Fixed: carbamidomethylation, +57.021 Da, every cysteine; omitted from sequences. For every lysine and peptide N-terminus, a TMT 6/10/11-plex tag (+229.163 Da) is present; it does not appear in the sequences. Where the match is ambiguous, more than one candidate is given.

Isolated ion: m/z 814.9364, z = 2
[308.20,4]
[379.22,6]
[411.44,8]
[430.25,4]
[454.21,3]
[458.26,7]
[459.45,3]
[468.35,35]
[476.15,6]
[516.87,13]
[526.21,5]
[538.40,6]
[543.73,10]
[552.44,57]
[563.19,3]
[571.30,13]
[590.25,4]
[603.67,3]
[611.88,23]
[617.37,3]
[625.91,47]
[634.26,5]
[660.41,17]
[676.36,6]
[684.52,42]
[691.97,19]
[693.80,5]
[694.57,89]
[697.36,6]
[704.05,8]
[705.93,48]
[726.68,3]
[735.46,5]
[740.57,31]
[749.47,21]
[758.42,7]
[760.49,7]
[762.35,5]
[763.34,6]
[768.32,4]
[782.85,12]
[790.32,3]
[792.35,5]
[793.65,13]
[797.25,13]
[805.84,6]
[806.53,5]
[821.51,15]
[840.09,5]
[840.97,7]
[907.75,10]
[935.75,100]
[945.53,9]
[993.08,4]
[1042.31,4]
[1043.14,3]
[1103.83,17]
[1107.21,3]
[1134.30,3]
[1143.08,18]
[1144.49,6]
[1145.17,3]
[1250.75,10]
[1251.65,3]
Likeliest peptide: VELLHNPAFCSL
ID confidence: 99%
PTMs: only the fixed ones
Formula: C71[13C]4H118N17[15N]O20S
Source protein: Complement C3 (C3, P01024)
Species: Homo sapiens
Observed mass: 1627.858 Da
Peptide ends: one end was not made by the enzyme
Stretches of unproven order: V1-E2
Assignments: y3 at 379.22, a2 at 430.25, b2 at 458.26, b2 isotope at 459.45, b6 2+ at 468.35, b7 2+ at 516.87, y4 at 526.21, b8 2+ at 552.44, b3 at 571.30, b9 2+ at 625.91, y6-H2O at 676.36, b4 at 684.52, y6 at 694.57, b10 2+ at 705.93, b11 2+ at 749.47, y7-H2O at 790.32, a5 at 793.65, b5 at 821.51, b6 at 935.75, y8 at 945.53, b8 at 1103.83, b9 at 1250.75, b9 isotope at 1251.65

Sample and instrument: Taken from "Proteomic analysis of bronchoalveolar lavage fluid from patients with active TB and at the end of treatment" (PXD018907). Species of origin: Homo sapiens. Sample details: material: bronchoalveolar lavage fluid supernatant; mixed groups: active TB pretreatment and end of treatment in one TMT set; extract: albumin and IgG depleted, C18 StageTip fractionated peptides; fraction: fraction 6. Protein cleavage by trypsin. Precursors were fragmented using CID; instrument: Orbitrap Fusion Lumos. MS2 resolution: low (0.5 m/z tolerance).